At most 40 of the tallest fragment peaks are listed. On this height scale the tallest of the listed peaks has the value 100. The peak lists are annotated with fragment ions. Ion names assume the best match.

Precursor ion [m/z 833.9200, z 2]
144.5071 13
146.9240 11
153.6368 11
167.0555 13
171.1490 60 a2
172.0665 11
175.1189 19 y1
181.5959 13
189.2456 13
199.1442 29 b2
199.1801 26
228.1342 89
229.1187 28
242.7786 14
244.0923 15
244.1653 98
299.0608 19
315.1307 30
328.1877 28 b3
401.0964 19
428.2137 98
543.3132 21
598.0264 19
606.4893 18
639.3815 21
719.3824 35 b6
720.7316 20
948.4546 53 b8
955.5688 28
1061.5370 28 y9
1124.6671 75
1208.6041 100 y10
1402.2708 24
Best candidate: VVEMFLNDWSSIAR [confident, 99%]
Modified residues: none
Elemental formula: C75H115N19O22S
Calculated monoisotopic mass: 1665.8185 Da
Share of listed intensity explained: 32%
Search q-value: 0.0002
Species: Mus musculus
Precursor neutral mass: 1665.825 Da
Order taken from the database: N7-D8, W9-A13

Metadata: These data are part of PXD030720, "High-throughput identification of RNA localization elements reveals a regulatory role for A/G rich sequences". The specimen is from Mus musculus. Desthiobiotinylated in vitro transcribed RNA probes on streptavidin beads incubated with differentiated CAD or N2a cell lysate; eluates TCA-precipitated, microwave-assisted trypsin digestion; nanoAcquity UPLC with Q Exactive, HCD; MaxQuant label-free. Experimental condition: material: RNA pull-down eluate from differentiated neuronal cell lysate; extract: desthiobiotinylated RNA affinity purification. Digestion was done with trypsin. Which instrument? Q Exactive HF. Note that fragments of known charge are reported as if singly charged.